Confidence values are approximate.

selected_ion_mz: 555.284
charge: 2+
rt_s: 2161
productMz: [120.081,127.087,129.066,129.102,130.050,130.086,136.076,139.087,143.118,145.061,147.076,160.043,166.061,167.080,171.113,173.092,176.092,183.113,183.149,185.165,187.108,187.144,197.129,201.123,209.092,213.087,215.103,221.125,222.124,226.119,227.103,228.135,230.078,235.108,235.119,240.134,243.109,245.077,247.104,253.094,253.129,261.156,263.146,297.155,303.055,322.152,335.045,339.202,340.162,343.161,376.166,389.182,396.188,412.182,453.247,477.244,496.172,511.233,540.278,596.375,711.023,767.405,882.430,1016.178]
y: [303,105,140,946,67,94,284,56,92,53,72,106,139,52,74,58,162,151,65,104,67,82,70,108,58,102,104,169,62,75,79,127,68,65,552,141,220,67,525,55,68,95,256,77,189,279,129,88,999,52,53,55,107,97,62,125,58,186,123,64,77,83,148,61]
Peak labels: 243.109 -> y2; 340.162 -> y3; 453.247 -> y4; 540.278 -> y5; 767.405 -> y8; 882.430 -> y9; 129.066 -> b2; 228.135 -> b3; 343.161 -> b4; 322.152 -> y3-H2O; 230.078 -> internal-DGG
Match: GAVDGGLSIPHS
How sure: 99%
Other candidates: none close
Mods: none
Chemical formula: C47H76N14O17
Calculated monoisotopic mass: 1108.5513 Da
Matched intensity: 24%
Bond coverage: 7 of 11
From protein: Large ribosomal subunit protein uL18 (RPL5, P46777)
Protein positions: 165-176
Taxon: Homo sapiens
Precursor neutral mass: 1108.553 Da
Cleavage: one end was not made by the enzyme
Residues whose order the peaks leave open: G1-A2, G5-L7, H11-S12

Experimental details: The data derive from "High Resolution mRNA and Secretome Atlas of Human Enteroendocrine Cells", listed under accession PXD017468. organism=Homo sapiens. Recorded for this sample: material: organoid conditioned medium; treatment: forskolin; dose: 10 µM; time: 24 h secretion after 5 days differentiation; extract: 10 kDa filtrate, endogenous peptides. Proteolysis: trypsin. These are HCD spectra acquired on Q Exactive HF.